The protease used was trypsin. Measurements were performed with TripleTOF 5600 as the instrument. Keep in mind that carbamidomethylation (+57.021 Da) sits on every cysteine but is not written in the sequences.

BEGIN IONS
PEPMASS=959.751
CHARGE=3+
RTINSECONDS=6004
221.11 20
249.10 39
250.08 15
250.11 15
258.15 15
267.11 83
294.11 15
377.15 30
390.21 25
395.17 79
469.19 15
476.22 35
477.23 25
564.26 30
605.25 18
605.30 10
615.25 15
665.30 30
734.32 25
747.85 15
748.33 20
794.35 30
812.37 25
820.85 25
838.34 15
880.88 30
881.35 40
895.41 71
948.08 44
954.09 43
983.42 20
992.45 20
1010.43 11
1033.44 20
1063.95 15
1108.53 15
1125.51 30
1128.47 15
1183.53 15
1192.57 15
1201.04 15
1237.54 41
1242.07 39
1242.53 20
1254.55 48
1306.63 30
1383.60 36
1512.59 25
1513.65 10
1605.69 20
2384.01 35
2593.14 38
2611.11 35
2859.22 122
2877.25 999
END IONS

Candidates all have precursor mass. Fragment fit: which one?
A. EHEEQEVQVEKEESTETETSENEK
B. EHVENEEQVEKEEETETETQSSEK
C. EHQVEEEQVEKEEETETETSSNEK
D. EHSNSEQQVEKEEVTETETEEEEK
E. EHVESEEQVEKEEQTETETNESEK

C = EHQVEEEQVEKEEETETETSSNEK. The counts of b and y ions that match are 10 for A, 2 for B, 20 for C, 2 for D and 2 for E.

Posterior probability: 99%
Annotation: 249.10 = b2-H2O; 258.15 = y2-H2O; 267.11 = b2; 377.15 = b3-H2O; 395.17 = b3; 476.22 = b4-H2O; 477.23 = y4; 564.26 = y5; 665.30 = y6; 734.32 = b6-H2O; 747.85 = b12++; 794.35 = y7; 812.37 = b13++; 820.85 = y14++; 881.35 = b7; 895.41 = y8; 954.09 = precursor-NH3+++; 983.42 = b16-NH3++; 1033.44 = b17-H2O++; 1125.51 = y10; 1183.53 = y20-H2O++; 1201.04 = b20++; 1237.54 = b10; 1242.07 = y21++; 1254.55 = y11; 1383.60 = y12; 1512.59 = y13; 1605.69 = b13-H2O; 2384.01 = y20; 2593.14 = y22-H2O; 2611.11 = y22; 2877.25 = precursor